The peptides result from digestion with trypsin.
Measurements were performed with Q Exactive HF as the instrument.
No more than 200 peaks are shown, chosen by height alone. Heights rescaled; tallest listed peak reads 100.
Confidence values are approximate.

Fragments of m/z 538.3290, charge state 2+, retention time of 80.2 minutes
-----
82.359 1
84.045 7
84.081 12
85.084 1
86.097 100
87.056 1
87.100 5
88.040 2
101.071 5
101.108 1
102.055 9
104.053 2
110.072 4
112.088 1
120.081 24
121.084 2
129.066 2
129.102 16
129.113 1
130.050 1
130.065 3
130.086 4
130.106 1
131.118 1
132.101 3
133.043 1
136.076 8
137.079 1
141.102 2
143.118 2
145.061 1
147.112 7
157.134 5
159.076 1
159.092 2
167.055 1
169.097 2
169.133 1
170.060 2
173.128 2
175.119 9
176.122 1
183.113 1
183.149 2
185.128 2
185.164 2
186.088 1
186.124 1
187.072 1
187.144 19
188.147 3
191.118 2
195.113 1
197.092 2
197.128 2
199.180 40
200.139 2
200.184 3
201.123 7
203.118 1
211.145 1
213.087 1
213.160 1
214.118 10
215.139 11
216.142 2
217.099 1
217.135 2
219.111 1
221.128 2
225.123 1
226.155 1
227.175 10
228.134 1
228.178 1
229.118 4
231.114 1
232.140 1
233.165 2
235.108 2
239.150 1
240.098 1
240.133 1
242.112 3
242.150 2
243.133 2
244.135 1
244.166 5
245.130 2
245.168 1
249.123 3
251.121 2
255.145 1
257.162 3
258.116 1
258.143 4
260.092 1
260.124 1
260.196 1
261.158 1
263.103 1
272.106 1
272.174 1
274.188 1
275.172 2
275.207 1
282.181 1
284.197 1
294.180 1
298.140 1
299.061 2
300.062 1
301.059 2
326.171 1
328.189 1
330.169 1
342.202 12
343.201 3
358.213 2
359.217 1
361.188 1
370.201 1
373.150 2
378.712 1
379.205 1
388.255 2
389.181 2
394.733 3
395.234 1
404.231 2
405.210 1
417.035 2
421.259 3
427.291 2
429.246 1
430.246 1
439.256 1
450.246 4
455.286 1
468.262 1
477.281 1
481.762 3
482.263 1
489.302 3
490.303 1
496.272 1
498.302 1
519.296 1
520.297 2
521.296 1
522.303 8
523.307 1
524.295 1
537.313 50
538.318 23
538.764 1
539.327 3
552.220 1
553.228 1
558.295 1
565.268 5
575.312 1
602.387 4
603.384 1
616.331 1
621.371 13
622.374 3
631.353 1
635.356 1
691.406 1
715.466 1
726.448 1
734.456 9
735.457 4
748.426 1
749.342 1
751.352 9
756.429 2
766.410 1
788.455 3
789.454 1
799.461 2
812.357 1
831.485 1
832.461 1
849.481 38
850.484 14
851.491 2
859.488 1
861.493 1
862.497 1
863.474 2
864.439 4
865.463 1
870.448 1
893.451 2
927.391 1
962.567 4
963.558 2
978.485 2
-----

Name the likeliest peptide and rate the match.
IIDIVTFVR (99%)

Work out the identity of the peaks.
L/I immonium 86.097, L/I immonium isotope 87.100, D immonium 88.040, R-NH3 immonium 112.088, F immonium 120.081, F immonium isotope 121.084, R immonium 129.113, int. VT-CO 173.128, y1 175.119, y1 isotope 176.122, int. VT-H2O 183.113, int. IV-CO 185.164, a2 199.180, a2 isotope 200.184, int. VT 201.123, int. IV 213.160, int. TF-CO 221.128, b2 227.175, b2 isotope 228.178, int. ID 229.118, int. TF-H2O 231.114, int. TF 249.123, y2-NH3 257.162, y2 274.188, int. DIV 328.189, b3 342.202, b3 isotope 343.201, y3-NH3 404.231, y3 421.259, a4 427.291, b4 455.286, y4 522.303, y4 isotope 523.307, y5 621.371, y5 isotope 622.374, y6 734.456, y6 isotope 735.457, y7-NH3 832.461, y7 849.481, y7 isotope 850.484, y7 2nd isotope 851.491, y8 962.567